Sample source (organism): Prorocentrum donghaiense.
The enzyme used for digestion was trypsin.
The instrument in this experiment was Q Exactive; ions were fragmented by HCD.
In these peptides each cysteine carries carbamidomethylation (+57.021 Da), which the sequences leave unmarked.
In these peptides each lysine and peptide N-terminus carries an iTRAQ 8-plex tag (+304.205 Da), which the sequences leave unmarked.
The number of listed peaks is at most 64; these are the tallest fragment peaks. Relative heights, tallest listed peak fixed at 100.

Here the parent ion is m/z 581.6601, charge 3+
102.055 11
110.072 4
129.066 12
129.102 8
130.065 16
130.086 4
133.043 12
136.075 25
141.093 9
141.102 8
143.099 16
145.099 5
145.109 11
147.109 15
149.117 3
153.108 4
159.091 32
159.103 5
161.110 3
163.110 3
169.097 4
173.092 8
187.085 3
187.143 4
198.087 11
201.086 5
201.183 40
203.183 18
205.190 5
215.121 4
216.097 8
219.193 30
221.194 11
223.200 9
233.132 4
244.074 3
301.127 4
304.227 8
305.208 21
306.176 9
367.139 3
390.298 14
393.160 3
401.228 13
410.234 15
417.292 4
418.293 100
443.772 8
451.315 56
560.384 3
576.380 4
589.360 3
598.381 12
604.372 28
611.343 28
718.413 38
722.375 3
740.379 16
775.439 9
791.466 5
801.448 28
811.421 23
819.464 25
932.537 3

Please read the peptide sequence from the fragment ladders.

Precursor m/z = 581.6601, charge = 3+, neutral mass = 1741.958 Da.

y series, reading in from the C-terminus, initial value water plus a proton (19.018):
y1 451.315: +432.297 = K(+304.21)
y2 611.343: +160.028 = C(+57.02)
y3 740.379: +129.036 = E
y4 811.421: +71.042 = A
Delta mass, final y ion to intact peptide (MH+): 931.54 = residues not identified by this step

Beginning at a proton (1.007), read the b ions from the N-terminus:
b1 418.293: +417.286 = L/I with the terminal +304.21
b2 604.372: +186.079 = W
b3 718.413: +114.041 = N
b4 819.464: +101.051 = T
b5 932.537: +113.073 = L/I

The peptide comes out as LWNTLAECK, calculated mass 1741.965 Da. Note that the steps do not separate L from I.

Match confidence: very high, 99%
Fragment assignments:
418.293  b1
451.315  y1
718.413  b3
159.091  imm W
611.343  y2
801.448  b4-H2O
604.372  b2
819.464  b4
811.421  y4
305.208  whole tag
740.379  y3
390.298  a1
133.043  imm C(cam)
102.055  imm E
198.087  int(NT-H2O)
306.176  y2 2+
216.097  int(NT)
173.092  int(AE-CO)
791.466  a4
201.086  int(AE)
576.380  a2
301.127  int(WN)
722.375  y3-H2O
932.537  b5